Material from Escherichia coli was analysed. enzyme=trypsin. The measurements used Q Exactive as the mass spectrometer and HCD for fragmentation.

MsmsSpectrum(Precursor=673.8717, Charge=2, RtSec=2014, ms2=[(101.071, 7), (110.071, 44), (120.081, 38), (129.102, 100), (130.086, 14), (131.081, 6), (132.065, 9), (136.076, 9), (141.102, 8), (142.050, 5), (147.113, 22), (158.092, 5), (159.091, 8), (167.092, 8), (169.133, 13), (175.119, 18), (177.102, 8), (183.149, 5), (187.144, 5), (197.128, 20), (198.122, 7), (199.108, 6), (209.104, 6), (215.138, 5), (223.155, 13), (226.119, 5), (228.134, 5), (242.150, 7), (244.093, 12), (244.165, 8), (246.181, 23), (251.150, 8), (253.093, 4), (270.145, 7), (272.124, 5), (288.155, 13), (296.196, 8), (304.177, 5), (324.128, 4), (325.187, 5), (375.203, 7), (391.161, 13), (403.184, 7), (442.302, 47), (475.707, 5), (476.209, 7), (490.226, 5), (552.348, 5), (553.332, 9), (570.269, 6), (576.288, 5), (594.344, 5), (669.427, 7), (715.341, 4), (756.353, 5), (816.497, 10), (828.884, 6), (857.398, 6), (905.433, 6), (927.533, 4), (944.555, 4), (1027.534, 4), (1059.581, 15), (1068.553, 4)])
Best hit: TK(+58.01)DQFVQPVVK (prob. 45%); or (+58.01)-TKDQFVQPVVK (prob. 10%); or other (prob. 45%)
Fragment assignments, taking the likeliest candidate: y1 at 147.113; y2 at 246.181; y4 at 442.302; y6 at 669.427; y7 at 816.497; y8 at 944.555; y9 at 1059.581; b2 at 288.155; b3 at 403.184; b7 at 905.433; y1-H2O at 129.102; y1-NH3 at 130.086; y5-NH3 at 553.332; y8-NH3 at 927.533; b2-H2O at 270.145; int PVV at 296.196; int VQP at 325.187; int QFV at 375.203; int DQF at 391.161; int DQFV at 490.226; immonium Q at 101.071; immonium F at 120.081